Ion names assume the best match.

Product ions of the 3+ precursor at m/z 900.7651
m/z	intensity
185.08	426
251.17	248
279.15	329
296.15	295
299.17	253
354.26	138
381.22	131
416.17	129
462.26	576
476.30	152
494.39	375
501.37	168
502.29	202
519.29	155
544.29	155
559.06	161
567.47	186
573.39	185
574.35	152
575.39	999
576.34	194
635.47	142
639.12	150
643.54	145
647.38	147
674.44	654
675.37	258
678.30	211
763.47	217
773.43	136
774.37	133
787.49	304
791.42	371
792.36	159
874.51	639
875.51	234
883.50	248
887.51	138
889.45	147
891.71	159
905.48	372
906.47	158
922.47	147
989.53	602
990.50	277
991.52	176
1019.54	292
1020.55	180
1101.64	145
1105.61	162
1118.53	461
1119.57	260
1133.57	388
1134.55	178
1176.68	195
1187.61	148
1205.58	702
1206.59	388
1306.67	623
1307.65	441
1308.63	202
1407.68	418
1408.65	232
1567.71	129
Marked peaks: 185.08 is y1 +R[+10.0083] | 299.17 is y2 +N | 462.26 is y3 +Y | 575.39 is y4 +L | 674.44 is y5 +V | 787.49 is y6 +L | 874.51 is y7 +S | 989.53 is y8 +D | 1118.53 is y9 +E | 1205.58 is y10 +S | 1306.67 is y11 +T | 1407.68 is y12 +T | 1567.71 is y13 +C[+57.0215] | 296.15 is b2 +ER[+10.0083] | 494.39 is b4 +PT | 678.30 is b6 +PS | 791.42 is b7 +L | 905.48 is b8 +N | 1019.54 is b9 +N | 1133.57 is b10 +N | 567.47 is b10++ | 647.38 is b11++ +C[+57.0215] | 1101.64 is y9-NH3 | 1187.61 is y10-H2O | 889.45 is y15-H2O++ | 279.15 is b2-NH3 | 476.30 is b4-H2O | 573.39 is b5-H2O | 773.43 is b7-H2O | 887.51 is b8-H2O | 763.47 is a7 | 1105.61 is a10 | 576.34 is y4 iso1 | 675.37 is y5 iso1 | 792.36 is b7 iso1 | 875.51 is y7 iso1 | 906.47 is b8 iso1 | 990.50 is y8 iso1 | 1020.55 is b9 iso1 | 1119.57 is y9 iso1 | 1134.55 is b10 iso1 | 1206.59 is y10 iso1 | 1307.65 is y11 iso1 | 1408.65 is y12 iso1
Best match: ER[+10.0083]PTPSLNNNC[+57.0215]TTSEDSLVLYNR[+10.0083]
How sure: secure
Lower-ranked matches: -
Modifications: a heavy SILAC label on R2, carbamidomethylation on C11 and a heavy SILAC label on R23
Chemical formula: C98[13C]12H178N26[15N]8O42S
Monoisotopic mass: 2699.2724 Da
Cleavages seen: 19 of 22
Source protein: Bifunctional glutamate/proline--tRNA ligase (EPRS1, P07814)
Position in protein: 734-756
Taxon: Homo sapiens
Neutral mass: 2699.273 Da
Order taken from the database: E1-R2, P3-T4, P5-S6

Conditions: Species of origin: Homo sapiens. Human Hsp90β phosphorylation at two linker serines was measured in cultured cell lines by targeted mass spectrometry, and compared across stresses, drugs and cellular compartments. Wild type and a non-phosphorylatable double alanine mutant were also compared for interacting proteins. The spectra were recorded on Orbitrap Fusion. Low-resolution MS/MS; allow 0.5 m/z on fragment masses.